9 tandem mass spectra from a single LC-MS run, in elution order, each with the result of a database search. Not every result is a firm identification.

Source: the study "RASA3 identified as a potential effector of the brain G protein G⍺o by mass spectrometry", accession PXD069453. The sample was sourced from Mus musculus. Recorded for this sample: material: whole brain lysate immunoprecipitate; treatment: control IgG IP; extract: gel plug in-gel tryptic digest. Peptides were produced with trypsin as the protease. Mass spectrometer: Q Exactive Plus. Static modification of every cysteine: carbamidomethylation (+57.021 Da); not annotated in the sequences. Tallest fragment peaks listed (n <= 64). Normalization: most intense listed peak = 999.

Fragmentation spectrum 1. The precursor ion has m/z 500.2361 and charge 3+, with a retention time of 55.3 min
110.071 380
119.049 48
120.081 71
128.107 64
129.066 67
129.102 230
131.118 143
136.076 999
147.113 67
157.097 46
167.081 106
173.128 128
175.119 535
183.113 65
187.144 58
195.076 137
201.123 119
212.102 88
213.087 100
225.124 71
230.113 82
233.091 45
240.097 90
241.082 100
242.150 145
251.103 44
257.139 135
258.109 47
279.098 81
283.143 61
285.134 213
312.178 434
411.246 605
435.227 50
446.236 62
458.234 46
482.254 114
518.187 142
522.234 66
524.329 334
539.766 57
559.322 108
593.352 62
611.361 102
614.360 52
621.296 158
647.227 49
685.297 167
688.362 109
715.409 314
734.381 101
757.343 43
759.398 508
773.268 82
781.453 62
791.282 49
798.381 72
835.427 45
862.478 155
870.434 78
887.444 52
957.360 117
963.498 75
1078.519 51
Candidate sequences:
- QEYDES(-18.01)GPSIVHR, toss-up
- QEYDE(-18.01)SGPSIVHR, long shot
- QEYDESGPS(-18.01)IVHR, long shot
Assignments (best match):
y1	175.119
y2	312.178
y3	411.246
y4	524.329
y5	611.361
y9	963.498
y9 2+	482.254
y10	1078.519
y10 2+	539.766
y11 2+	621.296
b2	258.109
b7	791.282
y5-H2O	593.352
b2-H2O	240.097
b2-NH3	241.082
b4-H2O	518.187
b5-H2O	647.227
b7-H2O	773.268
b9-H2O	957.360
a2	230.113
internal SI-CO	173.128
internal SI-H2O	183.113
internal SI	201.123
internal YD-CO	251.103
internal YD	279.098
H immonium	110.071
Y immonium	136.076

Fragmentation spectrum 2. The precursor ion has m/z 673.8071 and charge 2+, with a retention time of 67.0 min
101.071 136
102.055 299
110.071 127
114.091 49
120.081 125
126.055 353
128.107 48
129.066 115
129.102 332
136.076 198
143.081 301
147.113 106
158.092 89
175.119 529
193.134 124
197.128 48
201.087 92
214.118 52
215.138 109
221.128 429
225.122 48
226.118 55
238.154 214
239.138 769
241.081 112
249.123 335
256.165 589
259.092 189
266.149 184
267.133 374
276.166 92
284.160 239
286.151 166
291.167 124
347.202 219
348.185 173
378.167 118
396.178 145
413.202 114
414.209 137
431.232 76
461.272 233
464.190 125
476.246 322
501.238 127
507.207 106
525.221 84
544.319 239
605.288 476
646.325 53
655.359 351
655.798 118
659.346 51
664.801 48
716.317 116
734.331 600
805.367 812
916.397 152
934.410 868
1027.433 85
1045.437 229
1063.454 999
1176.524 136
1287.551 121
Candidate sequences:
- (+42.01)-QLEEAEEEATR, long shot
Assignments:
y1	175.119
y2	276.166
y3	347.202
y4	476.246
y5	605.288
y6	734.331
y7	805.367
y8	934.410
y9	1063.454
b2	284.160
b3	413.202
y1-NH3	158.092
y6-H2O	716.317
y8-H2O	916.397
y9-H2O	1045.437
b2-H2O	266.149
b2-NH3	267.133
b3-NH3	396.178
b4-NH3	525.221
a1	143.081
a2	256.165
prec-H2O 2+	664.801
internal EA	201.087
internal EE-H2O	241.081
internal EE	259.092
Q immonium	101.071
E immonium	102.055

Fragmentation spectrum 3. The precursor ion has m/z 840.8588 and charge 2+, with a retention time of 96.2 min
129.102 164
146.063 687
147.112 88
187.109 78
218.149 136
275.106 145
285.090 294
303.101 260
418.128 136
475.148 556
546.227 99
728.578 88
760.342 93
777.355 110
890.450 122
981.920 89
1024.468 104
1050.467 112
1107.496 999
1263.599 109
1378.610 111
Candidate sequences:
- (+42.01)-MEDGVGCLETAEEAK, very likely
Assignments:
y1	147.112
y2	218.149
y7	777.355
y8	890.450
y9	1050.467
y10	1107.496
y12	1263.599
y13	1378.610
b2	303.101
b3	418.128
b4	475.148
y1-H2O	129.102
y7-NH3	760.342
b2-H2O	285.090
a1	146.063
a2	275.106

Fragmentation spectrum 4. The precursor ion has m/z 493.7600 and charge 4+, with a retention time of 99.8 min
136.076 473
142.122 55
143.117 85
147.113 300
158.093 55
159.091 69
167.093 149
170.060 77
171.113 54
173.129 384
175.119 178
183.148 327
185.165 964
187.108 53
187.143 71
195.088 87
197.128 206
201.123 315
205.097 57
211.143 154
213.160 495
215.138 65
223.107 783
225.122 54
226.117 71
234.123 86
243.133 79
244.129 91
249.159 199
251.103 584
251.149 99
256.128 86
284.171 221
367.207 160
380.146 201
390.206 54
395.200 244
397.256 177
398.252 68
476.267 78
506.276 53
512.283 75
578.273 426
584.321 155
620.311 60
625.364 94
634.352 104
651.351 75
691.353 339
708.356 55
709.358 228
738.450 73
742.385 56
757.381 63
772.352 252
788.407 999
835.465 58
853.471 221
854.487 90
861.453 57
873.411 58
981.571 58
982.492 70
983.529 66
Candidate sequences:
- (+42.01)-VNIHGGAVSLGHPIGMSGAR, toss-up
Assignments:
y1	175.119
y4	390.206
y6	578.273
y8	788.407
y10	982.492
b2	256.128
b4	506.276
b6	620.311
b7	691.353
y1-NH3	158.093

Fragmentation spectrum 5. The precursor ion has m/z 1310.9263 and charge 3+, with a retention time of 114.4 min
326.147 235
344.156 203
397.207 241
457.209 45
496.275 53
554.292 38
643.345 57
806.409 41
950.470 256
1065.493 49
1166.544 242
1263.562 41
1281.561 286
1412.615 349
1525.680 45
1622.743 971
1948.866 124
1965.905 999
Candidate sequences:
- TDPAPMAPPPRGEEEEEEEEDEPVPEAPSPTQERR picked at isotope +3, toss-up
Assignments:
y17	1965.905
y26 2+	1525.680
y28 2+	1622.743
y17-NH3	1948.866
internal VPEA	397.207

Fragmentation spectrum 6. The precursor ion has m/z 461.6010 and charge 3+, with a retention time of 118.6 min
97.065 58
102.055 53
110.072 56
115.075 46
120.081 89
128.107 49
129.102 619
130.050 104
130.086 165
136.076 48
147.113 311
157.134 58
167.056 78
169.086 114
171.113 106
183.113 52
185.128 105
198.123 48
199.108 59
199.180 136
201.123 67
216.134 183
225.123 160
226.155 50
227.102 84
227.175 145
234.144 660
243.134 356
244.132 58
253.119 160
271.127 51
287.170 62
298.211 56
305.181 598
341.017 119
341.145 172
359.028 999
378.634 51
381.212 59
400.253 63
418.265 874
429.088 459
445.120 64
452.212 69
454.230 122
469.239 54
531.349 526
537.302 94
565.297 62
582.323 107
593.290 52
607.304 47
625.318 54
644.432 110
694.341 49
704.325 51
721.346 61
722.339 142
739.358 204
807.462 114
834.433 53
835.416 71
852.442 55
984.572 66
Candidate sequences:
- (+42.01)-DLKPENLLLASK, likely
Assignments:
y1	147.113
y2	234.144
y3	305.181
y4	418.265
y5	531.349
y6	644.432
y9	984.572
b2	271.127
b5	625.318
b6	739.358
b7	852.442
y1-H2O	129.102
y1-NH3	130.086
y2-H2O	216.134
y3-H2O	287.170
y4-H2O	400.253
y4-NH3 2+	201.123
b2-H2O	253.119
b3-H2O	381.212
b5-H2O	607.304
b6-H2O	721.346
b6-NH3	722.339
b7-H2O	834.433
b7-NH3	835.416
a1	130.050
a2	243.134
internal LA-CO	157.134
internal LA	185.128
internal PE-CO	199.108
internal LL-CO	199.180
internal KP	226.155
internal PE	227.102
internal LL	227.175
internal LLA	298.211
internal PEN	341.145
internal PENL	454.230
internal KPEN	469.239
E immonium	102.055

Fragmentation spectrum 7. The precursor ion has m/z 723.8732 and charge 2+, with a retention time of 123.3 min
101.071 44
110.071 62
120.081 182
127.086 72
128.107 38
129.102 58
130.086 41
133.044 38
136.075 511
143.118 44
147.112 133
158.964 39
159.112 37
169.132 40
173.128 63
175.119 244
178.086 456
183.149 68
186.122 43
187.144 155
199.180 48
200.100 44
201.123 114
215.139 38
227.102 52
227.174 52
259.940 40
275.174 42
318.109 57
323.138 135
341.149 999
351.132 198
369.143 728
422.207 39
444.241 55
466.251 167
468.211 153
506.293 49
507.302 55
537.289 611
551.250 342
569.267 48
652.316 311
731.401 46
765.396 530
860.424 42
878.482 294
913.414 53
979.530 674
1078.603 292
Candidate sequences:
- (+42.01)-YYVTIIDAPGHR, very likely
Assignments:
y1	175.119
y4	466.251
y5	537.289
y6	652.316
y7	765.396
y8	878.482
y9	979.530
y10	1078.603
b2	369.143
b3	468.211
b2-H2O	351.132
b4-H2O	551.250
a1	178.086
a2	341.149
internal VT-CO	173.128
internal TI-CO	187.144
internal II-CO	199.180
internal VT	201.123
internal TI	215.139
internal II	227.174
H immonium	110.071
Y immonium	136.075

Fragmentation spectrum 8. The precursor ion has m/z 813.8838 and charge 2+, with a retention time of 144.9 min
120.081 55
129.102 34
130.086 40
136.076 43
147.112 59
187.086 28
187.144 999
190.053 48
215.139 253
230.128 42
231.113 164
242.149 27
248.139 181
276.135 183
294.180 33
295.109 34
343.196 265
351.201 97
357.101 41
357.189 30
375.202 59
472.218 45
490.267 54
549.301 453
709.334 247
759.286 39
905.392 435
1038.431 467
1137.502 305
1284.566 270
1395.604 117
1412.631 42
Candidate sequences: no confident match

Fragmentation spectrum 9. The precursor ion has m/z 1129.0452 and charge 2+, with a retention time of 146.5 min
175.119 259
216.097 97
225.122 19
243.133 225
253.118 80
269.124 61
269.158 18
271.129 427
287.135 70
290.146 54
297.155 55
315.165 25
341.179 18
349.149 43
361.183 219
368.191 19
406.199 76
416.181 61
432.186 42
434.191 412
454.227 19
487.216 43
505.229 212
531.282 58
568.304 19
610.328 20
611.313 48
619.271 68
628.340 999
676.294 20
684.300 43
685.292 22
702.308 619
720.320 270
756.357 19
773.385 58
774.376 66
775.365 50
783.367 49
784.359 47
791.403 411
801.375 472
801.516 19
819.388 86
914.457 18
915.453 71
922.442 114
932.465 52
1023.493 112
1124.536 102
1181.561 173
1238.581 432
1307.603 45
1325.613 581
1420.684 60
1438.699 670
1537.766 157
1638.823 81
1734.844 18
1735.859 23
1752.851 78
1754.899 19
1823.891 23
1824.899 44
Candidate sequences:
- (+42.01)-DLYANTVLSGGTTMYPGIADR, toss-up
- (+42.01)-DLYANTVLSGGTTMYPGLADR, toss-up
Assignments (best match):
y1	175.119
y2	290.146
y3	361.183
y5	531.282
y6	628.340
y7	791.403
y8	922.442
y9	1023.493
y10	1124.536
y11	1181.561
y12	1238.581
y13	1325.613
y14	1438.699
y15	1537.766
y16	1638.823
y17	1752.851
y18	1823.891
b2	271.129
b3	434.191
b4	505.229
b5	619.271
b6	720.320
b7	819.388
b8	932.465
y6-H2O	610.328
y6-NH3	611.313
y7-NH3	774.376
y13-H2O	1307.603
y14-H2O	1420.684
y17-H2O	1734.844
b2-H2O	253.118
b3-H2O	416.181
b4-H2O	487.216
b6-H2O	702.308
b7-H2O	801.375
b8-H2O	914.457
b8-NH3	915.453
a2	243.133
a3	406.199
internal NT	216.097
internal ANT-H2O	269.124
internal ANT	287.135
internal NTV-H2O	297.155
internal NTV	315.165
internal YAN	349.149
internal PGIAD	454.227
y17-H2O isotope	1735.859
y18 isotope	1824.899